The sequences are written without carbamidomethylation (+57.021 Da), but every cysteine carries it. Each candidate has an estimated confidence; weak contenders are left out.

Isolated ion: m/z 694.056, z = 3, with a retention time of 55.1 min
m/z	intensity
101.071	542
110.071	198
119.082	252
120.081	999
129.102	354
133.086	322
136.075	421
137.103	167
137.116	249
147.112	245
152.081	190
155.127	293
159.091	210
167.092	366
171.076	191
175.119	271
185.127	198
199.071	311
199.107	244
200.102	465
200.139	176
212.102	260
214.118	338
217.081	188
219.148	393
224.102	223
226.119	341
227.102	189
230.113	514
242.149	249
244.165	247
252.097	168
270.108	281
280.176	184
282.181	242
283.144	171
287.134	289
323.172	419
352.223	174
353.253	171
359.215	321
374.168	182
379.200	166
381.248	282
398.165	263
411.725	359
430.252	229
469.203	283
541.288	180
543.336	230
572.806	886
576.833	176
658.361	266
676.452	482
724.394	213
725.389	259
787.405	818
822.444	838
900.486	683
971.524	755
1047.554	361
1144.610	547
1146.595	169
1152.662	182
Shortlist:
- QVSQPALVIPPQPPTTGPPR (probable, 90%)
Modified residues: none
Bond coverage: 6 of 19
Source protein: Histone-lysine N-methyltransferase 2A (KMT2A, Q03164)
Residues: 1297-1316
Observed mass: 2079.146 Da
Residues whose order the peaks leave open: Q1-L7, V8-I9, P11-Q12, P14-P19
Fragment assignments:
101.071	542	a1
110.071	198	?
119.082	252	?
120.081	999	?
129.102	354	?
133.086	322	?
136.075	421	?
137.103	167	?
137.116	249	?
147.112	245	?
152.081	190	?
155.127	293	?
159.091	210	?
167.092	366	?
171.076	191	?
175.119	271	y1
185.127	198	?
199.071	311	?
199.107	244	?
200.102	465	?
200.139	176	a2
212.102	260	?
214.118	338	?
217.081	188	?
219.148	393	?
224.102	223	?
226.119	341	?
227.102	189	?
230.113	514	?
242.149	249	?
244.165	247	?
252.097	168	?
270.108	281	?
280.176	184	?
282.181	242	int(PAL)
283.144	171	?
287.134	289	?
323.172	419	int(PPQ)
352.223	174	?
353.253	171	?
359.215	321	?
374.168	182	?
379.200	166	?
381.248	282	int(PALV)
398.165	263	?
411.725	359	y8^2
430.252	229	?
469.203	283	?
541.288	180	?
543.336	230	?
572.806	886	y11^2
576.833	176	?
658.361	266	?
676.452	482	?
724.394	213	b7
725.389	259	y7
787.405	818	?
822.444	838	y8
900.486	683	?
971.524	755	?
1047.554	361	y10
1144.610	547	y11
1146.595	169	?
1152.662	182	?

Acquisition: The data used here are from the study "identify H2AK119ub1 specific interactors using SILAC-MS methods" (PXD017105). The sample analysed here came from Homo sapiens. enzyme=trypsin. Note that the data were acquired on Q Exactive with HCD fragmentation.